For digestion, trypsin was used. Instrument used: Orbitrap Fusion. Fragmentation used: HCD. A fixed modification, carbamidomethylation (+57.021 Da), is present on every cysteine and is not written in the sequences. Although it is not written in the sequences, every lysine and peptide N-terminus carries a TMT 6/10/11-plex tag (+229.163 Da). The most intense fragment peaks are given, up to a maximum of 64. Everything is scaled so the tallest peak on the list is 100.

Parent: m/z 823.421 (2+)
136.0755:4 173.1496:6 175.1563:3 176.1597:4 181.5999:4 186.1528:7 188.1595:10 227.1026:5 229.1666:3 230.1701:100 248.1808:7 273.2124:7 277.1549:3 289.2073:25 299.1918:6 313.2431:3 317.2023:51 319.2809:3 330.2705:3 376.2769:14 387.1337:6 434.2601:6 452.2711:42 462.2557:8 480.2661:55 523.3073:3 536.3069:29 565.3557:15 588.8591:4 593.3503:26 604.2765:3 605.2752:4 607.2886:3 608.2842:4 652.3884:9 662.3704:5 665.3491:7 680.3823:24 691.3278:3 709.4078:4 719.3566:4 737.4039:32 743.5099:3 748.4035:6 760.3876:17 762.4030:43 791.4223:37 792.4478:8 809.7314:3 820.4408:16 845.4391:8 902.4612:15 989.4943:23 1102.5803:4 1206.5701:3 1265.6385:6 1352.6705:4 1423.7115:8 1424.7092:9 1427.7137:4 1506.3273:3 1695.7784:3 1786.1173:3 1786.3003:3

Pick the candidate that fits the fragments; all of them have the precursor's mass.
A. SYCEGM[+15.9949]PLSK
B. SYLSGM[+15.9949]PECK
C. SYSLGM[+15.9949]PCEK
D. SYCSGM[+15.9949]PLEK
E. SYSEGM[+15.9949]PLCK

B: SYLSGM[+15.9949]PECK. b and y ions matched to peaks: 3 for A, 9 for B, 7 for C, 3 for D and 4 for E.

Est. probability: 0.99
Assignments: imm Y 136.0755, int(PE) 227.1026, whole tag 230.1701, int(YL) 277.1549, a1 289.2073, b1 317.2023, y1 376.2769, int(PEC) 387.1337, a2 452.2711, b2-H2O 462.2557, b2 480.2661, y2 536.3069, a3 565.3557, b3 593.3503, a4 652.3884, b4-H2O 662.3704, y3 665.3491, b4 680.3823, a5 709.4078, b5 737.4039, y4 762.4030, prec-CH4SO++ 791.4223, b6-CH4SO 820.4408, y5-CH4SO 845.4391, y6-CH4SO 902.4612, y7-CH4SO 989.4943, y8-CH4SO 1102.5803, b9-CH4SO 1206.5701, y9-CH4SO 1265.6385